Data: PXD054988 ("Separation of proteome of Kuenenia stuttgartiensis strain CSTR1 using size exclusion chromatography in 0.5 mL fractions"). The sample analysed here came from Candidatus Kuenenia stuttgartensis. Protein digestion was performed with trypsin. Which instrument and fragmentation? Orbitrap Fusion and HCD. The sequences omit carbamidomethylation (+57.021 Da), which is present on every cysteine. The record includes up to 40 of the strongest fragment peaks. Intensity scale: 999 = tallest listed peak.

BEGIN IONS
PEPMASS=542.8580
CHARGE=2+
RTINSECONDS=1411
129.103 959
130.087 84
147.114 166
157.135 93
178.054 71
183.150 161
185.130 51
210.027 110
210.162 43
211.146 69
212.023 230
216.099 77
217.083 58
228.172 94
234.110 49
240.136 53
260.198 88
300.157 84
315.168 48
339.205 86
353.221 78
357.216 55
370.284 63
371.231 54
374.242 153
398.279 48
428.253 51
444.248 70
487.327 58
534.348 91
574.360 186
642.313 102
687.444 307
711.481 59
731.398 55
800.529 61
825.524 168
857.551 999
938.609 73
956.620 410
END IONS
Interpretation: KVGILSINIK
Est. probability: 99%
Molecular formula: C50H93N13O13 | Calculated monoisotopic mass: 1083.7016 Da | Backbone bonds with an ion: 9 of 9 | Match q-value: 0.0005 | Source protein: cysteine desulfurase (csdB, Q1Q0I8) | Observed mass: 1083.701 Da | Order not shown by the fragments: none
Annotated peaks: y1-H2O at 129.103; y1-NH3 at 130.087; y1 at 147.114; b2-H2O at 210.162; b2-NH3 at 211.146; b2 at 228.172; y2 at 260.198; internal-SIN at 315.168; y3-NH3 at 357.216; a4 at 370.284; internal-GILS at 371.231; y3 at 374.242; b4 at 398.279; internal-LSIN at 428.253; y4 at 487.327; precursor-NH3 2+ at 534.348; y5 at 574.360; y6 at 687.444; b7 at 711.481; y7 at 800.529; b8 at 825.524; y8 at 857.551; b9 at 938.609; y9 at 956.620